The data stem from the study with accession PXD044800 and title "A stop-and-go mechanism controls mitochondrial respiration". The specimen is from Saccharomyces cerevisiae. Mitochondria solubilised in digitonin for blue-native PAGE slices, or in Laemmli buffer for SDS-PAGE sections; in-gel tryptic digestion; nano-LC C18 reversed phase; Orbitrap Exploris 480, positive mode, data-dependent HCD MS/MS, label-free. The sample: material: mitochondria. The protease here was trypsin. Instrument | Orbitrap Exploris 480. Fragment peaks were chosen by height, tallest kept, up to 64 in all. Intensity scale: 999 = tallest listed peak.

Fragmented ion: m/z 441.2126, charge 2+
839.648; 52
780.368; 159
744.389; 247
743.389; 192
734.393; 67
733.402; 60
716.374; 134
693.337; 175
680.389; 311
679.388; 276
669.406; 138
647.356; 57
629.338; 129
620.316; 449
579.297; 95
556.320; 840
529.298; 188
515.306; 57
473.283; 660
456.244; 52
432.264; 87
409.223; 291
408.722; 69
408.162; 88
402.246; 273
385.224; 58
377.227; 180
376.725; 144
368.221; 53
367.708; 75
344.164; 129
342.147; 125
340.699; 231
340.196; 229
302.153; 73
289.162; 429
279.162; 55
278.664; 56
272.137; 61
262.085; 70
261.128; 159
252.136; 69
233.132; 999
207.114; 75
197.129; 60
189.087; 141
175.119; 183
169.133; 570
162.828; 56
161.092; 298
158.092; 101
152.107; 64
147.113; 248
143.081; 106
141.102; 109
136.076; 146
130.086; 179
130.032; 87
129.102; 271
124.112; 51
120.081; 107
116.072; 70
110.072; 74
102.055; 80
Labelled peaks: a2+ (161.092), y1-H2O+ (129.102), y1+ (147.113), y1-NH3+ (130.086), y5+ (693.337), y6+ (780.368), b2+ (189.087), y6-CH4SO+ (716.374), y5-CH4SO+ (629.338), y4+ (579.297), y3+ (432.264)
Match: TSNM(ox)WVK
How sure: 0.85
Elemental formula: C38H60N10O12S; Calculated monoisotopic mass: 880.4113 Da; Precursor error: -0.7 ppm; Intensity explained: 17%; Backbone bonds with an ion: 5 of 6; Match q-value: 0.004; Source protein: Cytochrome c oxidase subunit 13, mitochondrial (COX13, P32799); Residues: 47-53; Protein's organism: Saccharomyces cerevisiae; Precursor neutral mass: 880.411 Da; Specificity: one end was not made by the enzyme; Residues whose order the peaks leave open: W5-V6